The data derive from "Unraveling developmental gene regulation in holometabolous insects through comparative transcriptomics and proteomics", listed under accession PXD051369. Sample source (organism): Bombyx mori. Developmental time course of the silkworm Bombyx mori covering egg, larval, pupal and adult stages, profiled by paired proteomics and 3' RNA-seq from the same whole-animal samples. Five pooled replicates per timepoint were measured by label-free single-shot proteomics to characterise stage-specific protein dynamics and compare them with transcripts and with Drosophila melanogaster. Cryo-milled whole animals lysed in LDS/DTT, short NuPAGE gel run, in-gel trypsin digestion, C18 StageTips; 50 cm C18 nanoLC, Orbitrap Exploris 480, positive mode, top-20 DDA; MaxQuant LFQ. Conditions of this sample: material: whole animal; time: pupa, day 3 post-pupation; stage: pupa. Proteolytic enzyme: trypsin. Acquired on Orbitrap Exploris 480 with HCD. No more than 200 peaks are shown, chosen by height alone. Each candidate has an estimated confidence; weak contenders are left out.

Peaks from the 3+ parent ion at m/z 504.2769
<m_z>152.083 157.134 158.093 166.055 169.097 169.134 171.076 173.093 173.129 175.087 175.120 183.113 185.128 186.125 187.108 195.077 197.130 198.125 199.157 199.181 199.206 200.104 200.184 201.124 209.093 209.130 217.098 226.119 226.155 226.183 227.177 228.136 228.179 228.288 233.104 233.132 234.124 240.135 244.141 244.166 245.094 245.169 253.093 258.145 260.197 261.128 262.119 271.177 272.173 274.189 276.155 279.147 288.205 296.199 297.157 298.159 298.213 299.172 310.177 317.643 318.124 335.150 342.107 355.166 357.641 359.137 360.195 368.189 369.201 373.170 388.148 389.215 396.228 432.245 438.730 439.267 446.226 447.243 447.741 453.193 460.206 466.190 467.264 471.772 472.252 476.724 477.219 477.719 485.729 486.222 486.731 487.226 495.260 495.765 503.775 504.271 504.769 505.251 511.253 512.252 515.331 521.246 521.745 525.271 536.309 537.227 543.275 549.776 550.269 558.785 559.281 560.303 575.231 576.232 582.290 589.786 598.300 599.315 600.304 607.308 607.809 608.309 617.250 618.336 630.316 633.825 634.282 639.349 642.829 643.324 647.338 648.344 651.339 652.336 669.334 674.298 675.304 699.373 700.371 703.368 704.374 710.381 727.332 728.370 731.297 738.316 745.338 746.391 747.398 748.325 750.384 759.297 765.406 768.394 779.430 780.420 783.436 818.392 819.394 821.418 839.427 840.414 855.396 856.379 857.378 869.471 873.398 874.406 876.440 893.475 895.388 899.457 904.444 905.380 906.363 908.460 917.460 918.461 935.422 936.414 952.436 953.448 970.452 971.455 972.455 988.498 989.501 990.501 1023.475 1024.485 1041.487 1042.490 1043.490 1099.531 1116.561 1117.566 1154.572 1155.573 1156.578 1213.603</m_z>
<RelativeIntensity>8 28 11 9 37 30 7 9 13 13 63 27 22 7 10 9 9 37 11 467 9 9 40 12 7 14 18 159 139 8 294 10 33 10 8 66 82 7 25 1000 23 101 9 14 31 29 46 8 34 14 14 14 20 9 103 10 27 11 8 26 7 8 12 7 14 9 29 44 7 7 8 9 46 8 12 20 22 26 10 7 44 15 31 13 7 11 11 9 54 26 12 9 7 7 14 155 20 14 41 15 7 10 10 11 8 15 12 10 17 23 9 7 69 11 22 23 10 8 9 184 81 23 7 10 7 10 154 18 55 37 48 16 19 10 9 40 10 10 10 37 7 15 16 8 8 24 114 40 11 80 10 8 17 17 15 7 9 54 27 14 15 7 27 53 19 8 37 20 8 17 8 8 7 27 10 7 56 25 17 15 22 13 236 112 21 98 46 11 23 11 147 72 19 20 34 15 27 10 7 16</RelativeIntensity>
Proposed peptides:
1. ILAPQAVDKESDPK | 0.99
Elemental formula: C66H111N17O23
Monoisotopic mass: 1509.8039 Da
Bonds covered: 10 of 13
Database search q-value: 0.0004
Precursor neutral mass: 1509.809 Da
Order taken from the database: K9-E10, S11-D12, P13-K14
Peak annotations: 157.134: int LA-CO | 169.097: int AP | 185.128: int LA | 198.125: int PQ-CO | 199.181: a(2) | 200.104: int QA | 200.184: a(2) iso1 | 226.119: int PQ | 226.155: y(2)-H2O | 227.177: b(2) | 228.179: b(2) iso1 | 240.135: int KE-H2O | 244.166: y(2) | 245.169: y(2) iso1 | 258.145: int KE | 297.157: int APQ | 298.159: int APQ iso1 | 298.213: b(3) | 299.172: int QAV | 373.170: int DKE | 396.228: int PQAV | 446.226: y(4) | 460.206: int DKES | 511.253: int PQAVD | 512.252: int PQAVD iso1 | 549.776: y(10)-H2O^2+ | 550.269: y(10)-NH3^2+ | 558.785: y(10)^2+ | 559.281: y(10)^2+ iso1 | 598.300: y(11)-H2O^2+ | 607.308: y(11)^2+ | 607.809: y(11)^2+ iso1 | 608.309: y(11)^2+ iso2 | 633.825: y(12)-H2O^2+ | 639.349: int PQAVDK | 642.829: y(12)^2+ | 699.373: y(13)^2+ | 703.368: y(6) | 704.374: y(6) iso1 | 818.392: y(7) | 819.394: y(7) iso1 | 899.457: y(8)-H2O | 917.460: y(8) | 918.461: y(8) iso1 | 988.498: y(9) | 989.501: y(9) iso1 | 990.501: y(9) iso2 | 1099.531: y(10)-NH3 | 1116.561: y(10) | 1117.566: y(10) iso1 | 1213.603: y(11)
Likely co-fragmented peptide: NFNPAMC(cam)R [z=2] - 175.120: y(1) | 262.119: b(2) | 335.150: y(2) | 466.190: y(3) | 537.227: y(4) | 634.282: y(5) | 748.325: y(6) | 895.388: y(7)